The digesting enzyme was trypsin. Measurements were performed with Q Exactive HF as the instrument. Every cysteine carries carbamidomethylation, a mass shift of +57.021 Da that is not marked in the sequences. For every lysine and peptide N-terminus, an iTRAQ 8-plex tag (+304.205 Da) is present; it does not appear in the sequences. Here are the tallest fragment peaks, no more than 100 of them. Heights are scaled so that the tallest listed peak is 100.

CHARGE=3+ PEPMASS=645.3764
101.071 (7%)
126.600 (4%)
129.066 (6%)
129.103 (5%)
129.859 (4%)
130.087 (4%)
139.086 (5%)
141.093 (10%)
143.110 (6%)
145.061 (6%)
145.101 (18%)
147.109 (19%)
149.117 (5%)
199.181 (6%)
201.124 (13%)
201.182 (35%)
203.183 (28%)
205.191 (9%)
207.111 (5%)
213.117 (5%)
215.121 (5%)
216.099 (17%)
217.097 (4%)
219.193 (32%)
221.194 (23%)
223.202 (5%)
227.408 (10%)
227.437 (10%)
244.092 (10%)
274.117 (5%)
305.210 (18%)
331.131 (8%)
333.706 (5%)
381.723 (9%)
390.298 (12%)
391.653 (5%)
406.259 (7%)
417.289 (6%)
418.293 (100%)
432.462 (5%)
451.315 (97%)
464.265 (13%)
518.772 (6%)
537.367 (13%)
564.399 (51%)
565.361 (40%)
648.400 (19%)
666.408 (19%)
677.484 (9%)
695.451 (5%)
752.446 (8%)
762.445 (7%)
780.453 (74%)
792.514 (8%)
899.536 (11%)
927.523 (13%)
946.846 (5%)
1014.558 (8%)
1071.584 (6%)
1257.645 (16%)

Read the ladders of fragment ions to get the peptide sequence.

Charge 3+ and m/z 645.3764 put the neutral mass of the precursor at 1933.107 Da.

With water plus a proton (19.018) as the starting point, the y ladder from the C-terminus reads:
y1 451.315: +432.297 = K(+304.21)
y2 564.399: +113.084 = L/I
y3 677.484: +113.085 = L/I
y4 792.514: +115.030 = D
MH+ minus the last y ion: 1141.60 = a gap that this step does not resolve

b-ion ladder, read starting at the N-terminus, from a single proton (1.007):
b1 418.293: +417.286 = L/I with the terminal +304.21
b2 565.361: +147.068 = F
b3 666.408: +101.047 = T
b4 780.453: +114.045 = N
b5 927.523: +147.070 = F
b6 1014.558: +87.035 = S
b7 1071.584: +57.026 = G
b 1257.645: +186.061 = a gap consistent with W, or A + D, or E + G
Difference between MH+ less water and the last b ion: 658.46 = a gap that this step does not resolve

Between the cleavages of b 1071.584 and y 792.514, by the precursor mass: 71.02 = A

LFTNFSGADLLK is the matched peptide, and its calculated mass is 1933.113 Da. The ladders do not distinguish L from I.

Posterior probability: 0.99
Matched peaks: y1 (451.32); y2 (564.40); y3 (677.48); y4 (792.51); b1 (418.29); b2 (565.36); b3 (666.41); b4 (780.45); b5 (927.52); b6 (1014.56); b7 (1071.58); b9 (1257.65); b3-H2O (648.40); b4-H2O (762.45); a1 (390.30); a2 (537.37); int. GA-CO (101.07); int. GA (129.07); int. SG (145.06); int. TN (216.10); int. GAD (244.09); tag ion (305.21)